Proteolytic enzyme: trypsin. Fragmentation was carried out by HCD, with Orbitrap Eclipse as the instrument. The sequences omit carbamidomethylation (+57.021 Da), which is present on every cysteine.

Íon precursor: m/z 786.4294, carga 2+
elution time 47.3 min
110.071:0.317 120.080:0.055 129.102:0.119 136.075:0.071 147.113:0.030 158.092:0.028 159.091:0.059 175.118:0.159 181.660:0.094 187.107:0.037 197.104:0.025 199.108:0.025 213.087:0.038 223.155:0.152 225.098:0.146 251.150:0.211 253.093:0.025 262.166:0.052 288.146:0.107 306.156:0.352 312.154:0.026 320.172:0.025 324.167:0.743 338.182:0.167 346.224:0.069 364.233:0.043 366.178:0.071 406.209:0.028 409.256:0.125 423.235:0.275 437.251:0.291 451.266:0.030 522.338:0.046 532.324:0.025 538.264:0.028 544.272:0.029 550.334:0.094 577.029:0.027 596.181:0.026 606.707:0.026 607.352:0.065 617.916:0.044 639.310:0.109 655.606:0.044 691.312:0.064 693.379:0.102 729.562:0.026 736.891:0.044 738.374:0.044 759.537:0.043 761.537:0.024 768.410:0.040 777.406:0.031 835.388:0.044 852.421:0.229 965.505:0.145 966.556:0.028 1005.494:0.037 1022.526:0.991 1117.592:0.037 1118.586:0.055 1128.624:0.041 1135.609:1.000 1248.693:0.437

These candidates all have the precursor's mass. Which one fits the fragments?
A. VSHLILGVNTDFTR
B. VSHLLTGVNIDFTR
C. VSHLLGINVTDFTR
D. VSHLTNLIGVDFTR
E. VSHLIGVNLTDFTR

VSHLLGINVTDFTR, labeled C. Matched b and y ions: 14 for A, 12 for B, 17 for C, 10 for D and 15 for E.

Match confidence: 0.99
Fragment annotation: 110.071: H immonium | 120.080: F immonium | 158.092: y(1)-NH3 | 175.118: y(1) | 187.107: b(2) | 197.104: int SH-CO | 223.155: int HL-CO | 225.098: int SH | 251.150: int HL | 306.156: b(3)-H2O | 320.172: int SHL-H2O | 324.167: b(3) | 338.182: int SHL | 364.233: int HLL | 406.209: y(3)-NH3 | 409.256: a(4) | 423.235: y(3) | 437.251: b(4) | 451.266: int SHLL | 522.338: a(5) | 532.324: b(5)-H2O | 538.264: y(4) | 550.334: b(5) | 607.352: b(6) | 639.310: y(5) | 693.379: y(12)²⁺ | 736.891: y(13)²⁺ | 738.374: y(6) | 835.388: y(7)-NH3 | 852.421: y(7) | 965.505: y(8) | 1005.494: y(9)-NH3 | 1022.526: y(9) | 1117.592: y(10)-H2O | 1118.586: y(10)-NH3 | 1135.609: y(10) | 1248.693: y(11)